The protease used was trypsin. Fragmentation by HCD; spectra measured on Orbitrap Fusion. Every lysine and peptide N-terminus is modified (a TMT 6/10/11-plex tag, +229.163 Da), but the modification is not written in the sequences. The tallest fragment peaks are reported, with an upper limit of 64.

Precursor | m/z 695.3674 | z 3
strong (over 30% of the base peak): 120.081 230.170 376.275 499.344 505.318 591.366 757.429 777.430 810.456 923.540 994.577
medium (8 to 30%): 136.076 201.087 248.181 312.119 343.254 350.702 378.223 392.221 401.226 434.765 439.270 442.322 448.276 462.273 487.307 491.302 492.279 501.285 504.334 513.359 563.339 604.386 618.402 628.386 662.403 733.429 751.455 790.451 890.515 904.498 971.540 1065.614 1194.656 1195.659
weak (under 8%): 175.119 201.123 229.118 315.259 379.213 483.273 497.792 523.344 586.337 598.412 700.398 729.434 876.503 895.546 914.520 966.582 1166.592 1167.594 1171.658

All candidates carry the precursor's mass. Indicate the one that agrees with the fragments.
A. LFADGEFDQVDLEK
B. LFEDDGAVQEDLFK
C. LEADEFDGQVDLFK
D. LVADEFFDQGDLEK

The answer is D.

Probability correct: 0.99
Fragment matches:
* 120.081 = F immonium
* 230.170 = tag ion
* 315.259 = a1
* 343.254 = b1
* 376.275 = y1
* 442.322 = b2
* 487.307 = y2-H2O
* 505.318 = y2
* 513.359 = b3
* 618.402 = y3
* 628.386 = b4
* 729.434 = a5
* 733.429 = y4
* 757.429 = b5
* 790.451 = y5
* 876.503 = a6
* 904.498 = b6
* 1166.592 = b8
* 1167.594 = b8 M+1